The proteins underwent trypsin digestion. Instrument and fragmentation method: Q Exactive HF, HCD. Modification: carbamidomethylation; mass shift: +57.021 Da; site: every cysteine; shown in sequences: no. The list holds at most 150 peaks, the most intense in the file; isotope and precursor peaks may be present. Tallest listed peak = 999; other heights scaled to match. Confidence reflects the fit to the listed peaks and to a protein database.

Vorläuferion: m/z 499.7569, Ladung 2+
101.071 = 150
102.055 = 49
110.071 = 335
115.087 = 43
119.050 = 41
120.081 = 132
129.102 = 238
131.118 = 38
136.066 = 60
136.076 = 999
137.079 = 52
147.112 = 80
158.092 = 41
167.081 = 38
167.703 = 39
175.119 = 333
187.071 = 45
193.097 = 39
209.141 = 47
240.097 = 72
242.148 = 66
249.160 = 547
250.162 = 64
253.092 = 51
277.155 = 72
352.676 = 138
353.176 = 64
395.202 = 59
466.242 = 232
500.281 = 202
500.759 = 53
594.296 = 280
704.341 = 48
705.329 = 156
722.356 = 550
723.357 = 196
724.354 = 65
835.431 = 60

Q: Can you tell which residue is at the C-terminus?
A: It is arginine (R).

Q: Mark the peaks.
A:
ion	m/z
y1 +R	175.12
y3 +GY	395.20
y4 +A	466.24
y5 +Q	594.30
y6 +Q	722.36
y7 +L	835.43
b2 +YL	277.16
y1-NH3	158.09
y6-NH3	705.33
a2	249.16
internal LQ	242.15
imm Q	101.07
imm Y	136.08
imm Y+i	137.08
a2+i	250.16
y6+i	723.36
y6+2i	724.35

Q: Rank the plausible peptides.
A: YLQQAGYR - secure, 99%

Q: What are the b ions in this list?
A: b2.

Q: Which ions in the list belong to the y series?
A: y1, y3, y4, y5, y6 and y7.

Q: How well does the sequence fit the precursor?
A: The calculated m/z equals 499.7563; accordingly, the error equals +1.1 ppm.